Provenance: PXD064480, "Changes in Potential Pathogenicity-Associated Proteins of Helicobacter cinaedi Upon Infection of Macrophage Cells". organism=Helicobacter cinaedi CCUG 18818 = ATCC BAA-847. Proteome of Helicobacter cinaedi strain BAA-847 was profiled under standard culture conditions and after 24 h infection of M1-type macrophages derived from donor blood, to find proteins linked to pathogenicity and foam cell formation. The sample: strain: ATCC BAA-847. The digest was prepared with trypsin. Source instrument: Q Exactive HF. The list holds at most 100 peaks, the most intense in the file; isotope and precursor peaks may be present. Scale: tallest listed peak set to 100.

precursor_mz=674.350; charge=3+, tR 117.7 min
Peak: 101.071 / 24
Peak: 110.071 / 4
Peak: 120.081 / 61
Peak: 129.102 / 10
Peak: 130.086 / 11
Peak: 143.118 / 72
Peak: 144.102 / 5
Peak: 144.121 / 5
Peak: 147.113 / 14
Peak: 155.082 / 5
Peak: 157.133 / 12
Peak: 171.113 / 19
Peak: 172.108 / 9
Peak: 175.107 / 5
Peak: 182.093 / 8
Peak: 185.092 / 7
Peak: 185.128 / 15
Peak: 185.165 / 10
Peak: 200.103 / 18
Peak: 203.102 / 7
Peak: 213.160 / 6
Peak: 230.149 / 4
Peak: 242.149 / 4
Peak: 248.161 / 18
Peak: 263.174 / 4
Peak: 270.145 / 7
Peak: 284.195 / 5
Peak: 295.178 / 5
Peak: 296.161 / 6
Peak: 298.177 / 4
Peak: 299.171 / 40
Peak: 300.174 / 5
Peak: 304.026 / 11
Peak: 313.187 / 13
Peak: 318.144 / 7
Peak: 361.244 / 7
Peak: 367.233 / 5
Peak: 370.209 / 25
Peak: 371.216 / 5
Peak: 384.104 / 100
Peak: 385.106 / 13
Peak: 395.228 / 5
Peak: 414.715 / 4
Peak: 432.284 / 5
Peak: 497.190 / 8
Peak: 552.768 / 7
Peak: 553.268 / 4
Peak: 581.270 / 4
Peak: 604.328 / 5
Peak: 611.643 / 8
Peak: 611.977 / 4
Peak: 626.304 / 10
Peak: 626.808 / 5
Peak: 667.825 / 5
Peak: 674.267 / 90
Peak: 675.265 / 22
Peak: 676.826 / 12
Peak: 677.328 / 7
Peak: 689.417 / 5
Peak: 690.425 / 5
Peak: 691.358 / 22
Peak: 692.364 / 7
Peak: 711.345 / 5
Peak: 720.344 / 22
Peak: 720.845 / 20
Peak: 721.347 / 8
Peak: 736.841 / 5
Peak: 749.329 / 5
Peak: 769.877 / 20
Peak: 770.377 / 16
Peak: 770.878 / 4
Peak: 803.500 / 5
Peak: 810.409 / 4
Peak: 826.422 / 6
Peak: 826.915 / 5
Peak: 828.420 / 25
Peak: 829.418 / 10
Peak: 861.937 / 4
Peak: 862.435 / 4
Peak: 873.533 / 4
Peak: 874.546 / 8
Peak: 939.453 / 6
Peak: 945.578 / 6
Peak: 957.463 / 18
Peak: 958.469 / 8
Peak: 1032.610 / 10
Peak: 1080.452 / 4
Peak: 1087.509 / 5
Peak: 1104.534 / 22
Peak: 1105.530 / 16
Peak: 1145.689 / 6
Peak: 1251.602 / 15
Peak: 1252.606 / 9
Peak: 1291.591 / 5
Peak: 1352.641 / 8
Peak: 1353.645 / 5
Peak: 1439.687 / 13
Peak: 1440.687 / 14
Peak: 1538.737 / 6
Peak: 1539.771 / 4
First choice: GIQAIVSTFFEHSNELTK
ID confidence: 99%
Calculated monoisotopic mass: 2020.0266 Da | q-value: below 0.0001 | Protein match: 5-methyltetrahydropteroyltriglutamate--homocysteine S-methyltransferase (metE, A0AAI8QHW5) | Protein positions: 229-246 | Observed mass: 2020.028 Da
Fragment matches: {"101.071": "Imm-Q", "110.071": "Imm-H", "120.081": "Imm-F", "129.102": "y1-H2O", "130.086": "y1-NH3", "143.118": "a2", "144.121": "a2 iso1", "147.113": "y1", "157.133": "internal AI-CO", "171.113": "b2", "172.108": "internal QA-CO", "185.128": "internal AI", "185.165": "internal IV-CO", "200.103": "internal QA", "213.160": "internal IV", "230.149": "y2-H2O", "242.149": "internal IQ", "248.161": "y2", "284.195": "internal AIV", "299.171": "b3", "300.174": "b3 iso1", "313.187": "internal IQA", "361.244": "y3", "370.209": "b4", "371.216": "b4 iso1", "414.715": "y7++", "552.768": "y9++", "553.268": "y9++ iso1", "604.328": "y5", "626.304": "y10++", "626.808": "y10++ iso1", "667.825": "y11-H2O++", "676.826": "y11++", "677.328": "y11++ iso1", "691.358": "y6", "692.364": "y6 iso1", "711.345": "y12-H2O++", "720.344": "y12++", "720.845": "y12++ iso1", "721.347": "y12++ iso2", "769.877": "y13++", "770.377": "y13++ iso1", "770.878": "y13++ iso2", "810.409": "y7-H2O", "826.422": "y14++", "828.420": "y7", "829.418": "y7 iso1", "861.937": "y15++", "862.435": "y15++ iso1", "939.453": "y8-H2O", "957.463": "y8", "958.469": "y8 iso1", "1087.509": "y9-NH3", "1104.534": "y9", "1105.530": "y9 iso1", "1251.602": "y10", "1252.606": "y10 iso1", "1352.641": "y11", "1353.645": "y11 iso1", "1439.687": "y12", "1440.687": "y12 iso1", "1538.737": "y13"}